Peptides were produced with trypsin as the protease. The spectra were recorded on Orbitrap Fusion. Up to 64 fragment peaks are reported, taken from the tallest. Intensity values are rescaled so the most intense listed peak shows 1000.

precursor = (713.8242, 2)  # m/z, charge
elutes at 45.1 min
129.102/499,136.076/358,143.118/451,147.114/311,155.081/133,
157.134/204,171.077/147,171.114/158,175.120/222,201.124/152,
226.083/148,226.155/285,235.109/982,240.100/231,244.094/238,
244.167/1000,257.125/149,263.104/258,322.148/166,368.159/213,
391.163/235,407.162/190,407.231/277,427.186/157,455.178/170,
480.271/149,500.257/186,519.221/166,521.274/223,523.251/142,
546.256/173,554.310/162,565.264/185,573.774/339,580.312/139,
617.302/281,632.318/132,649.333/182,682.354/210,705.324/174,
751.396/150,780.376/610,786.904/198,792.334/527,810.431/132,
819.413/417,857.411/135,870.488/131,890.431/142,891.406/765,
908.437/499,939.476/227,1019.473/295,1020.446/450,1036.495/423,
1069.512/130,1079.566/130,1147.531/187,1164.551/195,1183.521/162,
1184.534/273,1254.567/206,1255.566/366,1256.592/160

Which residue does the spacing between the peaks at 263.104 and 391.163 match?
Gap 128.059: glutamine (Q), residue mass 128.059.

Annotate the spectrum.
147.114 y1, 244.167 y2, 407.231 y3, 521.274 y4, 649.333 y5, 780.376 y6, 908.437 y7, 1036.495 y8, 1164.551 y9, 263.104 b2, 391.163 b3, 519.221 b4, 129.102 y1-18, 226.155 y2-18, 891.406 y7-17, 1019.473 y8-17, 1147.531 y9-17, 235.109 a2, 257.125 internal-QQ, 136.076 immonium Y

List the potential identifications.
DFQQQMQNYPK
Confidence in the match: near certain
Lower-ranked matches: none in contention

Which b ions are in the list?
b2, b3 and b4.

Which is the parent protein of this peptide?
CD63 antigen (CD63, A0A4X1W9Y5), residues 144 to 154; number of other genes with the same peptide: 2.

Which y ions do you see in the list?
y1, y2, y3, y4, y5, y6, y7, y8 and y9.